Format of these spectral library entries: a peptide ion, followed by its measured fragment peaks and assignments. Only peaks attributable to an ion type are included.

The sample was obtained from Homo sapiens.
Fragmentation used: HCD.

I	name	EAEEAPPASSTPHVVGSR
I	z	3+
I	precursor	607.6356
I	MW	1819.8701
Mass      I         label
110.073   25        imm. H
141.103   35        internal AP-CO
169.098   77        internal AP
173.093   96        a2
175.120   60        y1
183.078   98        b2-H2O
201.088   139       b2
231.099   32        internal EE-CO
241.083   91        internal EE-H2O
259.094   106       internal EE
266.152   23        internal APP
312.120   204       b3-H2O
330.131   125       b3
418.243   66        y4
441.167   72        b4-H2O
470.264   24        y9^2
513.771   30        y10^2
517.310   25        y5
530.210   33        b5
597.820   349       y12^2
646.345   999       y13^2
681.863   80        y14^2
751.429   126       y7
939.500   29        y9
1026.547  31        y10
1097.584  23        y11
1194.624  115       y12
$$$$
Assignment confidence: firm

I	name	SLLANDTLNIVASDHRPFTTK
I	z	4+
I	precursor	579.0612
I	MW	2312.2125
Mass      I         label
110.072   66        imm. H
120.081   295       imm. F
129.103   160       y1-H2O
130.087   81        y1-NH3
143.118   44        internal VA-CO
147.113   138       y1
157.134   195       internal LA-CO
171.113   45        internal VA
173.129   999       a2
185.129   174       internal LA
186.087   48        internal AN
187.145   42        internal TL-CO
200.140   176       internal LN-CO
201.124   479       b2
215.139   59        internal TL
228.134   170       internal LN
230.077   56        internal ND
248.160   59        y2
301.113   42        internal AND
314.208   78        b3
331.124   54        internal NDT
414.197   49        internal LAND
443.750   255       y7^2
544.776   97        y9^2
571.286   104       y10-H2O^2
593.327   69        y5
621.326   45        y11-NH3^2
629.830   481       y11^2
686.372   175       y12^2
734.884   61        y13-NH3^2
743.394   311       y13^2
799.943   106       y14^2
841.937   43        y15-NH3^2
850.454   77        y15^2
850.963   92        y15^2+i
886.491   139       y7
907.981   88        y16^2
956.478   58        y17-NH3^2
964.986   90        y17^2
965.493   123       y17^2+i
1000.508  58        y18^2
1088.535  57        y9
1159.581  95        y10
1258.650  90        y11
$$$$
Assignment confidence: firm

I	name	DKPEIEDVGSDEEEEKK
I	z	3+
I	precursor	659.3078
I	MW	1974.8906
Mass      I         label
102.055   176       imm. E
129.103   999       y1-H2O
130.086   39        y1-NH3
147.113   24        y1
215.139   64        internal EI-CO
226.119   310       b2-H2O
227.103   390       b2-NH3
231.098   30        internal EE-CO
241.083   66        internal EE-H2O
243.135   28        internal EI
244.130   68        b2
245.077   112       internal ED
259.092   37        internal EE
275.209   141       y2
340.188   133       internal PEI
358.161   38        internal IED
387.188   32        y6-H2O^2
404.252   27        y3
469.231   102       internal PEIE
470.226   24        b4
497.224   35        y8^2
515.285   29        y4-H2O
525.733   32        y9^2
533.296   29        y4
583.309   36        b5
584.258   235       b11-H2O^2
662.336   91        y5
753.842   21        y13^2
773.367   24        y6-H2O
791.383   129       y6
809.368   69        b7-H2O
827.377   190       b7
866.892   63        y15^2
906.404   97        y7
993.440   84        y8
1032.452  28        y9-H2O
1050.461  253       y9
1149.528  30        y10
1264.554  38        y11
1393.588  21        y12
1394.603  22        y12+i
$$$$
Assignment confidence: firm

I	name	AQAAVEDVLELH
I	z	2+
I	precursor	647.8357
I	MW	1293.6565
Mass      I         label
110.072   133       imm. H
156.077   414       y1
171.113   32        internal AV
172.108   30        a2
183.076   587       b2-NH3
200.103   999       b2
201.123   37        internal VE-CO
215.103   29        internal DV
229.118   35        internal VE
242.150   96        internal AAV
243.133   38        internal LE
253.130   25        b3-H2O
254.114   145       b3-NH3
269.160   239       y2
271.140   681       b3
314.184   26        a4
325.150   89        b4-NH3
328.187   30        internal DVL
342.176   111       b4
344.145   74        internal VED
380.191   103       y3-H2O
398.203   108       y3
457.228   81        internal EDVL
511.288   165       y4
610.357   121       y5
725.381   123       y6
836.418   41        y7-H2O
854.428   110       y7
953.489   124       y8
1024.527  66        y9
1095.569  143       y10
$$$$
Assignment confidence: firm